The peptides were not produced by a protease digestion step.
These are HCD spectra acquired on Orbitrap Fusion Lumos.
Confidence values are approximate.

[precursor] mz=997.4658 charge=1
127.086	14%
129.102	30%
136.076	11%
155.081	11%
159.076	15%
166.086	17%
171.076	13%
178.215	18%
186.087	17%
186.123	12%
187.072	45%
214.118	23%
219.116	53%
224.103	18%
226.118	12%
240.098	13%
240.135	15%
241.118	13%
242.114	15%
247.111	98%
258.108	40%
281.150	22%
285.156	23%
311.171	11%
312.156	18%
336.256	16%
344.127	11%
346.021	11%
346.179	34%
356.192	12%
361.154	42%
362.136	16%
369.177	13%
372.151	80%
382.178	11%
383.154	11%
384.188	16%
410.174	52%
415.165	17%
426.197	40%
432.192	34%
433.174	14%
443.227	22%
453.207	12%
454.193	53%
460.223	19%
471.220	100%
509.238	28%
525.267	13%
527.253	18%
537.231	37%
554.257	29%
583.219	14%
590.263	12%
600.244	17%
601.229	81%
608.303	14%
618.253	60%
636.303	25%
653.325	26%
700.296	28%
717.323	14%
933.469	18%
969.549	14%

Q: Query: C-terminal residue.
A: V (valine).

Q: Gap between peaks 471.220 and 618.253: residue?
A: The two peaks differ by 147.033; this matches methionine (M) with oxidation, residue mass 147.035.

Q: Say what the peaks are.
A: 281.15 [y2 +YV]; 527.25 [y4 +M(+15.99)V]; 187.07 [b2 +DA]; 258.11 [b3 +A]; 372.15 [b4 +N]; 471.22 [b5 +V]; 618.25 [b6 +M(+15.99)]; 717.32 [b7 +V]; 453.21 [b5-18]; 454.19 [b5-17]; 554.26 [b6-64]; 600.24 [b6-18]; 601.23 [b6-17]; 653.33 [b7-64]; 700.30 [b7-17]; 159.08 [a2]; 443.23 [a5]; 590.26 [a6]; 933.47 [precursor-64]; 285.16 [int ANV]; 346.18 [int VM(+15.99)V]; 356.19 [int AANV]; 361.15 [int NVM(+15.99)]; 410.17 [int M(+15.99)VY]; 432.19 [int ANVM(+15.99)]; 460.22 [int NVM(+15.99)V]; 136.08 [Imm-Y]

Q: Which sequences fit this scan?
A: DAANVM(+15.99)VYV
Estimated confidence: 0.99

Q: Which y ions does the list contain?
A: y2 and y4.